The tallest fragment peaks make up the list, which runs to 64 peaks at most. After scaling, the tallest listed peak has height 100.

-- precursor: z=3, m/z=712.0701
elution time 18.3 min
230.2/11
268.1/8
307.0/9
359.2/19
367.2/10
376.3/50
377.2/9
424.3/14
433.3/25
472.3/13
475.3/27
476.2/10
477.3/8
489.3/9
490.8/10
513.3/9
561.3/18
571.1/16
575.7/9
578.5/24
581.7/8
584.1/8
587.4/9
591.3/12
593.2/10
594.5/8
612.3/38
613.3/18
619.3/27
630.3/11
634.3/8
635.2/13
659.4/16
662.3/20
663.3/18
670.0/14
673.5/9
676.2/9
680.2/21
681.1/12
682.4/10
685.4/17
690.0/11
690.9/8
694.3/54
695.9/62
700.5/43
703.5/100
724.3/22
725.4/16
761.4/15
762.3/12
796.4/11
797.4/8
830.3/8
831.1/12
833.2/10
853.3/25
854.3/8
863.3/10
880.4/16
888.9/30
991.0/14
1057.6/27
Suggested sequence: [TMT6plex]-EPPTAQDGELAALHVK[TMT6plex]
Posterior probability: 99%
Monoisotopic mass: 2133.1836 Da
Organism: Homo sapiens
Measured neutral mass: 2133.188 Da
Residues the ladder does not order: P2-Q6, E9-L10, A12-L13
Marked peaks: y(1) (376.3) | y(2) (475.3) | y(3) (612.3) | y(5) (796.4) | y(9)^2 (584.1) | y(15)^2 (888.9) | b(6) (853.3) | b(8)^2 (513.3) | b(10)^2 (634.3) | b(11)^2 (670.0) | b(14)^2 (830.3) | b(1) or y(1)-17 (359.2) | y(1) iso1 (377.2) | y(2) iso1 (476.2) | y(3) iso1 (613.3) | b(6) iso1 (854.3)

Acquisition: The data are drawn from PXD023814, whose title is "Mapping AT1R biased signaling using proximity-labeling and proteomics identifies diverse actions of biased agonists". Sampled organism(s): Homo sapiens. Experimental condition: material: cells (streptavidin-enriched proximity-labeled proteins); genotype: doxycycline-inducible AT1R-APEX overexpression; extract: biotin-streptavidin enrichment; method: TMT multiplexed labeling, Orbitrap. Proteins were digested with trypsin. The peptide ions were fragmented by CID. The fragment scans are low resolution (about ±0.5 m/z).